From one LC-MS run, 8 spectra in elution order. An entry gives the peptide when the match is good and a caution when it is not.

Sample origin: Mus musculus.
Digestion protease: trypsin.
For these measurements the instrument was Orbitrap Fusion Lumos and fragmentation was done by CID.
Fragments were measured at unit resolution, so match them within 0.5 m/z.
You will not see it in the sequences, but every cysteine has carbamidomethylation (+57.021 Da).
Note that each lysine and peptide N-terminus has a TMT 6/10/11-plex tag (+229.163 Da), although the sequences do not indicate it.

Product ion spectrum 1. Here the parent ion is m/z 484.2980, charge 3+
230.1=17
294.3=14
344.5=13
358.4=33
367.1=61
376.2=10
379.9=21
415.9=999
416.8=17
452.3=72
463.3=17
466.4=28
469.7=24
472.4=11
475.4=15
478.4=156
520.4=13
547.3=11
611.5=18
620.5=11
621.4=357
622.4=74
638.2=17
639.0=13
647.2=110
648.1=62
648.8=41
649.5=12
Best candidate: KQN[+0.9840]TGSK (90%); KQ[+0.9840]NTGSK (5%)
The site of the modification is ambiguous.
Share of listed intensity explained: 72%
Assigned peaks under the best match:
415.9: b3^2
621.4: y4
478.4: parent-H2O^3
622.4: y4 isotope
466.4: b4^2

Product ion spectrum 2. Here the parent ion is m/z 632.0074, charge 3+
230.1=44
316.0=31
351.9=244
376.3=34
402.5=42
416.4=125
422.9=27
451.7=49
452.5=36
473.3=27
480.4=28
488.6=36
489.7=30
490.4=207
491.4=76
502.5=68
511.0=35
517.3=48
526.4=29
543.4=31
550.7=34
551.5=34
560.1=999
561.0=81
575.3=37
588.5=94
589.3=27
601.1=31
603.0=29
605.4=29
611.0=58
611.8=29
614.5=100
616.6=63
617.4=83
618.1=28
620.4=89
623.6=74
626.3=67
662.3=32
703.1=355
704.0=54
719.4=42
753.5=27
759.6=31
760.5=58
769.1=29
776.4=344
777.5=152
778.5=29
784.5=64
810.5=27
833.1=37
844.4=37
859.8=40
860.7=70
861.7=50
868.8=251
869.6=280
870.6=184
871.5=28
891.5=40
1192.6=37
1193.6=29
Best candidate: KDEATDGGGDNK (99%)
Share of listed intensity explained: 50%
Assigned peaks:
560.1: b6^2
703.1: b10^2
776.4: y6
351.9: b2^2
490.4: y2
777.5: y6 isotope
416.4: b3^2
491.4: y2 isotope
719.4: y5
891.5: y7
1192.6: y10
376.3: y1
662.3: y4
605.4: y3
1193.6: y10 isotope
473.3: y2-NH3

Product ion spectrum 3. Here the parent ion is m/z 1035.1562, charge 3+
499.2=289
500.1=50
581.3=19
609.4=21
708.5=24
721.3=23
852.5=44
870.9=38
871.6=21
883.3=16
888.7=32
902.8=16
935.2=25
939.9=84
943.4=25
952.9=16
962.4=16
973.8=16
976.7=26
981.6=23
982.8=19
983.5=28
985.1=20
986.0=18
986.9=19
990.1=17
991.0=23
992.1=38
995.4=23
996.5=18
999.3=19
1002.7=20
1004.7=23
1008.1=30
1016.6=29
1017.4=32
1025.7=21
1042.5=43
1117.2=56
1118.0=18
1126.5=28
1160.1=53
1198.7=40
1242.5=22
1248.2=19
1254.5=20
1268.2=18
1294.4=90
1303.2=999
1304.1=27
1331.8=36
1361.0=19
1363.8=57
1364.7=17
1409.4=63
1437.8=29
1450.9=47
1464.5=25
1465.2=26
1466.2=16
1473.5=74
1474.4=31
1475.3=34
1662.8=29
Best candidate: GPPGAVGSP[+15.9949]GVNGAP[+15.9949]GEAGRDGNP[+15.9949]GSDGPP[+15.9949]GR (70%); anything else (30%)
Assigned peaks:
1303.2: b27^2
499.2: y5
1294.4: b27-H2O^2 or b27-NH3^2
939.9: y31^3
1409.4: y31^2
1363.8: b14
1117.2: b23^2
500.1: y5 isotope
852.5: b8
1042.5: y11
1198.7: y26^2
992.1: y21^2
870.9: y18^2
1331.8: b28^2
1662.8: b17
1126.5: y24^2
1465.2: b31^2
935.2: y20^2
708.5: b6
1004.7: b10-H2O
721.3: y15^2
609.4: b5
1364.7: b14 isotope

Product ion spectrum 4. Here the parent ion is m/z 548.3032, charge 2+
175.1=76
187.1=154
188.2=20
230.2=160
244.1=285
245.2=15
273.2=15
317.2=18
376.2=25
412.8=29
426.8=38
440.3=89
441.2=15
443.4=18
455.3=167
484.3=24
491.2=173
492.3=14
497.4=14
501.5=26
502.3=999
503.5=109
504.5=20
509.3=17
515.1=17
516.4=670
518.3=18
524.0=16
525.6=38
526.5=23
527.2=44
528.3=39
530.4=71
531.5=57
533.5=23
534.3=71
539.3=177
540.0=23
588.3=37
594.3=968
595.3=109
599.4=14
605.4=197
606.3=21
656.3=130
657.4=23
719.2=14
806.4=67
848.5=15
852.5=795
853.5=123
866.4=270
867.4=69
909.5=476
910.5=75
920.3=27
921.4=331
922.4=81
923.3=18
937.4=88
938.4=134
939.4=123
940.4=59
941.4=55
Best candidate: SGQPGPVGPA (99%)
Share of listed intensity explained: 55%
Assigned peaks:
502.3: b3
594.3: y7
852.5: b7
909.5: b8
244.1: y3
539.3: parent-H2O^2
187.1: y2
656.3: b5
853.5: b7 isotope
595.3: y7 isotope
440.3: y5
910.5: b8 isotope
484.3: b3-H2O
657.4: b5 isotope
441.2: y5 isotope
599.4: b4

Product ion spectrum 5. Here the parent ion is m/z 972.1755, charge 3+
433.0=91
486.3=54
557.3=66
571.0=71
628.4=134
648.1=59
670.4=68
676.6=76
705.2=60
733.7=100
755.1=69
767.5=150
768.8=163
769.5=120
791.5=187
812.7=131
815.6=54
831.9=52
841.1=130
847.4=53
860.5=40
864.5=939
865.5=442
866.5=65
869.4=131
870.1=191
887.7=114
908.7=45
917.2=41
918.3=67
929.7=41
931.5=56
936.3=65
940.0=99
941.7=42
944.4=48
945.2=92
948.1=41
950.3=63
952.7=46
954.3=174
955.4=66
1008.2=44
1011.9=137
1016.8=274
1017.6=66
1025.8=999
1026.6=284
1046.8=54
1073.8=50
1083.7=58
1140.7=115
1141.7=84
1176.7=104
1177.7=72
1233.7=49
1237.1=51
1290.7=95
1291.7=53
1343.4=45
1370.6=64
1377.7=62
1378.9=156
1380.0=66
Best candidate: MTEGTLAADEVRVPLGASPSAPAAPVR, carrying a sodium ion in place of a proton (+21.982 Da) at an undetermined site (40%); anything else (60%)
Assigned peaks:
1025.8: b18^2
812.7: b13^2 or y25-H2O^3
887.7: y18^2
1176.7: y13-NH3
1290.7: y14
945.2: y19^2
1177.7: y13-NH3 isotope
670.4: b4
1291.7: y14 isotope
1237.1: b23^2
952.7: y10

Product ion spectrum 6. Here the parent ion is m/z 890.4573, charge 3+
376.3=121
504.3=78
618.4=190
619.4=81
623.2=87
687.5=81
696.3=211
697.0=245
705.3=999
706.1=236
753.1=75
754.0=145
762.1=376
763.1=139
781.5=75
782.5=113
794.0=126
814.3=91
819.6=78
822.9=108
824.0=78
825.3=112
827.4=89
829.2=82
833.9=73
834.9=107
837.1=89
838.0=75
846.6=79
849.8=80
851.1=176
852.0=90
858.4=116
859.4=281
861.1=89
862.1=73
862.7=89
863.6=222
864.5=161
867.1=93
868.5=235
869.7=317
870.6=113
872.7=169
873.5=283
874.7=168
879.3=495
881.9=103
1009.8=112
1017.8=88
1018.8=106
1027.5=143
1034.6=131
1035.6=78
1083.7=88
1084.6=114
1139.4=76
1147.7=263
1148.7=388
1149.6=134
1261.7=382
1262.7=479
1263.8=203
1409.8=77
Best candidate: SLEW[+3.9949]IGDINPNNGGTSYNQK (80%); anything else (20%)
Assigned peaks:
705.3: y11^2
1261.7: b9
762.1: y12^2
1147.7: b8 or b19^2
868.5: y5
618.4: y3
851.1: b14^2
1034.6: b7
794.0: b12^2
376.3: y1
822.9: b13^2
862.7: b5
1083.7: y8 or b18^2
619.4: y3 isotope
1035.6: b7 isotope
504.3: y2
753.1: y12-H2O^2
781.5: y4

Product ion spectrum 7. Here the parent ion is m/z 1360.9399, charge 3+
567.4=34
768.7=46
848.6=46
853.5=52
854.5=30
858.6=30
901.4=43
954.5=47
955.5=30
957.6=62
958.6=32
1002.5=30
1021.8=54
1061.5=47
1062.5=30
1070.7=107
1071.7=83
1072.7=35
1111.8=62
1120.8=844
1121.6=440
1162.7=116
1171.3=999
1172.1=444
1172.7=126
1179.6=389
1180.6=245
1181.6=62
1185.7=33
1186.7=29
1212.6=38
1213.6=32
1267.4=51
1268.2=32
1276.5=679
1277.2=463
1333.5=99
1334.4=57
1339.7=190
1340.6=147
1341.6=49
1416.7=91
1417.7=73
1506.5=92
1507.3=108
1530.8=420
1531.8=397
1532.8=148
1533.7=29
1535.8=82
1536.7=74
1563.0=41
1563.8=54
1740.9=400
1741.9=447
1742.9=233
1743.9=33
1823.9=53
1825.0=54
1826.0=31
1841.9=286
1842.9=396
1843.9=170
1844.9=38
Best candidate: IECPEVLN[+0.9840]CANPITPTGECCPVCPQTGGGDTSFGR (75%); IECPEVLNCAN[+0.9840]PITPTGECCPVCPQTGGGDTSFGR (20%)
The site of the modification is ambiguous.
Assigned peaks under the best match:
1171.3: y22^2
1120.8: y21^2
1276.5: y24^2
1741.9: b13 isotope
1530.8: b11
1740.9: b13
1531.8: b11 isotope
1842.9: b32-H2O^2
1179.6: y12
1841.9: b14
1180.6: y12 isotope
1339.7: y13
1340.6: y13 isotope
1070.7: b7
1333.5: y25^2
1506.5: y28^2
1416.7: b10
1071.7: b7 isotope
1535.8: y15
1536.7: y15 isotope
1417.7: b10 isotope
957.6: b6
1021.8: y19^2
1823.9: b14-H2O
853.5: y9
954.5: y10
848.6: y16^2
1563.0: y29^2
567.4: y5
1185.7: b8
958.6: b6 isotope
955.5: y10 isotope
854.5: y9 isotope
858.6: b5
1186.7: b8 isotope

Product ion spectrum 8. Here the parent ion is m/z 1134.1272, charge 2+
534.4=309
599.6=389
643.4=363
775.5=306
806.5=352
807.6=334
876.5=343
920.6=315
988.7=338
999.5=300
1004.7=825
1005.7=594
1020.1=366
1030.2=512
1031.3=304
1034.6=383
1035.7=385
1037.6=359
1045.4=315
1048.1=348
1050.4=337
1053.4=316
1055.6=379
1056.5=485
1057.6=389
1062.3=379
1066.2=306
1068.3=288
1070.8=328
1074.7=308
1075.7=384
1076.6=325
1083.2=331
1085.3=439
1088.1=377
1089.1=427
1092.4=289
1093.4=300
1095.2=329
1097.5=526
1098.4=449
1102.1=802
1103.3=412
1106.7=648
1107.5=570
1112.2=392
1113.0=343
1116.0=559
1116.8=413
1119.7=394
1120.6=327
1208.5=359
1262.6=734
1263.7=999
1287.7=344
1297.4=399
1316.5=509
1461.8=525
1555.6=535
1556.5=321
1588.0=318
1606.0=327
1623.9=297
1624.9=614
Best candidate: AQTLYNNIDQTIQSAK isolated at M+1 (98%)
Share of listed intensity explained: 21%
Assigned peaks:
1004.7: y7
1262.6: b9
1005.7: y7 isotope
1119.7: y8
1034.6: b7
643.4: b4
806.5: b5
876.5: y6
1120.6: y8 isotope
920.6: b6
534.4: y3
775.5: y5
1623.9: y12